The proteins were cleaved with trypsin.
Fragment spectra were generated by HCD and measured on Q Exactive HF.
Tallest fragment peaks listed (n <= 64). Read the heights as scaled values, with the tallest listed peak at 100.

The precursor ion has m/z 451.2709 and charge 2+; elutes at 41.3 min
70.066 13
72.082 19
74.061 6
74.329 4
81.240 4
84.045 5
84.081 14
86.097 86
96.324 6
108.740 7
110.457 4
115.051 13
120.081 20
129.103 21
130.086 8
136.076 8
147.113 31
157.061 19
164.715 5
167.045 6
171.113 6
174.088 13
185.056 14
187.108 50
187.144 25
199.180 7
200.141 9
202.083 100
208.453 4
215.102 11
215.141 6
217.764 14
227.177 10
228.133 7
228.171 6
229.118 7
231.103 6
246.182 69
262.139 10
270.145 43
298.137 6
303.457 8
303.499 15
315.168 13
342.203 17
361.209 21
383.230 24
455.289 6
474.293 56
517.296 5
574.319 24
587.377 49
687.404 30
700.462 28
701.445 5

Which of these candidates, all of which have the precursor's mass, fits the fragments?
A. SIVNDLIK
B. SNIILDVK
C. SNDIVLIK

SNIILDVK, choice B.

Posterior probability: 99%
Peak labels: 72.08 (imm V) | 84.08 (imm K-17) | 86.10 (imm L/I) | 129.10 (y1-18) | 130.09 (y1-17) | 147.11 (y1) | 174.09 (a2) | 185.06 (b2-17) | 187.11 (int(DV-28)) | 199.18 (int(II-28)) | 200.14 (int(NI-28)) | 202.08 (b2) | 215.10 (int(DV)) | 227.18 (int(II)) | 228.13 (int(NI)) | 228.17 (y2-18) | 229.12 (int(LD)) | 246.18 (y2) | 298.14 (b3-17) | 315.17 (b3) | 342.20 (int(ILD)) | 361.21 (y3) | 455.29 (int(IILD)) | 474.29 (y4) | 587.38 (y5) | 700.46 (y6)